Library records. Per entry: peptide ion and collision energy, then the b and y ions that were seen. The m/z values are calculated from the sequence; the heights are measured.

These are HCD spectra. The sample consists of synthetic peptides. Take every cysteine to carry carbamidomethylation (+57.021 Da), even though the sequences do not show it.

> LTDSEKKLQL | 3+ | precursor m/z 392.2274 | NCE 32
m/z 531.295 | relInt 999 | label y_9^2,
m/z 423.258 | relInt 839 | label y_7^2,
m/z 480.772 | relInt 669 | label y_8^2,
m/z 629.434 | relInt 619 | label y_5,
m/z 501.340 | relInt 519 | label y_4,
m/z 845.509 | relInt 450 | label y_7,
m/z 132.102 | relInt 330 | label y_1,
m/z 260.160 | relInt 280 | label y_2,
m/z 522.290 | relInt 230 | label b_9^2,
m/z 802.430 | relInt 230 | label b_7,
m/z 758.477 | relInt 220 | label y_6,
m/z 215.139 | relInt 160 | label b_2,
m/z 458.261 | relInt 150 | label b_8^2,
m/z 960.536 | relInt 150 | label y_8,
m/z 401.719 | relInt 120 | label b_7^2,
m/z 373.245 | relInt 90 | label y_3

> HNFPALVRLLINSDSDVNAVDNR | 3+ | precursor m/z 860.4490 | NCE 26
m/z 1091.085 | relInt 999 | label y_20^2,
m/z 1164.619 | relInt 733 | label y_21^2,
m/z 252.109 | relInt 599 | label b_2,
m/z 1221.640 | relInt 466 | label y_22^2,
m/z 399.178 | relInt 400 | label b_3,
m/z 289.162 | relInt 266 | label y_2,
m/z 787.406 | relInt 133 | label y_7,
m/z 896.971 | relInt 133 | label b_16^2,
m/z 1146.093 | relInt 133 | label b_21^2,
m/z 795.941 | relInt 67 | label b_14^2,
m/z 989.465 | relInt 67 | label y_9

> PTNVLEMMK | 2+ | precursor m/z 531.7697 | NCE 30
m/z 864.432 | relInt 999 | label y_7,
m/z 965.479 | relInt 989 | label y_8,
m/z 651.320 | relInt 480 | label y_5,
m/z 199.108 | relInt 440 | label b_2,
m/z 750.389 | relInt 290 | label y_6,
m/z 313.151 | relInt 260 | label b_3,
m/z 409.194 | relInt 260 | label y_3,
m/z 538.236 | relInt 240 | label y_4,
m/z 147.113 | relInt 230 | label y_1,
m/z 278.153 | relInt 190 | label y_2,
m/z 412.219 | relInt 180 | label b_4,
m/z 654.346 | relInt 150 | label b_6,
m/z 785.386 | relInt 90 | label b_7,
m/z 525.303 | relInt 50 | label b_5,
m/z 916.427 | relInt 10 | label b_8

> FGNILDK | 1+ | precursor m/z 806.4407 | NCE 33
m/z 319.140 | relInt 999 | label b_3,
m/z 375.224 | relInt 470 | label y_3,
m/z 432.224 | relInt 370 | label b_4,
m/z 262.140 | relInt 230 | label y_2,
m/z 147.113 | relInt 110 | label y_1,
m/z 488.308 | relInt 110 | label y_4,
m/z 205.097 | relInt 100 | label b_2,
m/z 545.308 | relInt 90 | label b_5,
m/z 659.372 | relInt 60 | label y_6,
m/z 660.335 | relInt 60 | label b_6,
m/z 602.351 | relInt 40 | label y_5